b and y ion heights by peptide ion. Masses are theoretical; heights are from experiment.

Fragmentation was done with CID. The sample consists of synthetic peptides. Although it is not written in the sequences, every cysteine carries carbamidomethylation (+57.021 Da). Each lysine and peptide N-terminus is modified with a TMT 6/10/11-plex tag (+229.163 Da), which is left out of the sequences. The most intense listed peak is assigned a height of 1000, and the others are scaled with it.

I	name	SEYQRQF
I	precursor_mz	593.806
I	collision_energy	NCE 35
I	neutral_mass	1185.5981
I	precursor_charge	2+
(289.6559 20) "y(4)++"|(294.1448 20) "y(2)"|(317.2022 70) "b(1)"|(446.2448 410) "b(2)"|(447.2375 1000) "b(5)++"|
(450.2459 40) "y(3)"|(511.2668 240) "b(6)++"|(578.3045 160) "y(4)"|(609.3082 310) "b(3)"|(737.3668 380) "b(4)"|
(741.3679 310) "y(5)"|(870.4105 80) "y(6)"|(893.4678 50) "b(5)"
//

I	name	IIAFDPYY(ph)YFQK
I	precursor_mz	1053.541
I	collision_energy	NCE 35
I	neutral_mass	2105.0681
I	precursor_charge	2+
(343.2543 70) "b(1)"|(376.2757 40) "y(1)"|(456.3383 130) "b(2)"|(504.3343 30) "y(2)"|(527.3754 130) "b(3)"|
(651.4027 30) "y(3)"|(659.3096 10) "y(7)++"|(674.4438 110) "b(4)"|(789.4708 1000) "b(5)"|(790.3572 290) "y(9)++"|
(814.4661 60) "y(4)"|(1057.4957 10) "y(5)"|(1220.5591 60) "y(6)"|(1292.6166 20) "b(8)"|(1317.6118 880) "y(7)"|
(1432.6388 110) "y(8)"|(1455.6799 10) "b(9)"|(1579.7072 70) "y(9)"|(1602.7483 10) "b(10)"|(1650.7443 100) "y(10)"|
(1730.8069 30) "b(11)"|(1763.8284 60) "y(11)"
//

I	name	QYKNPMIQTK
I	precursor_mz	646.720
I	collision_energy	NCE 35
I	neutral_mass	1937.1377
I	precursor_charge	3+
(358.2288 70) "b(1)"|(359.7367 10) "y(4)++"|(376.2757 200) "y(1)"|(439.7787 140) "b(3)++"|(473.7833 80) "y(6)++"|
(477.3234 230) "y(2)"|(496.8001 770) "b(4)++"|(521.2921 70) "b(2)"|(530.8047 20) "y(7)++"|(545.3265 250) "b(5)++"|
(605.3820 490) "y(3)"|(610.8467 1000) "b(6)++"|(667.3887 500) "b(7)++"|(709.4337 130) "y(8)++"|(718.4661 450) "y(4)"|
(731.4180 320) "b(8)++"|(781.9419 90) "b(9)++"|(790.9654 180) "y(9)++"|(849.5065 50) "y(5)"|(878.5500 30) "b(3)"|
(946.5593 210) "y(6)"|(992.5930 110) "b(4)"|(1060.6022 20) "y(7)"|(1220.6862 10) "b(6)"|(1333.7703 20) "b(7)"
//

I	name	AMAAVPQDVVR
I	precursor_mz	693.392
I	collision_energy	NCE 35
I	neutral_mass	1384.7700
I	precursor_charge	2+
(274.1874 30) "y(2)"|(301.2073 200) "b(1)"|(373.2558 390) "y(3)"|(432.2478 230) "b(2)"|(488.2827 30) "y(4)"|
(503.2849 250) "b(3)"|(574.3220 560) "b(4)"|(616.3413 10) "y(5)"|(673.3904 1000) "b(5)"|(713.3940 560) "y(6)"|
(812.4625 170) "y(7)"|(883.4996 250) "y(8)"|(898.5018 30) "b(7)"|(954.5367 270) "y(9)"|(1013.5287 310) "b(8)"|
(1085.5771 280) "y(10)"|(1112.5972 50) "b(9)"|(1211.6655 80) "b(10)"
//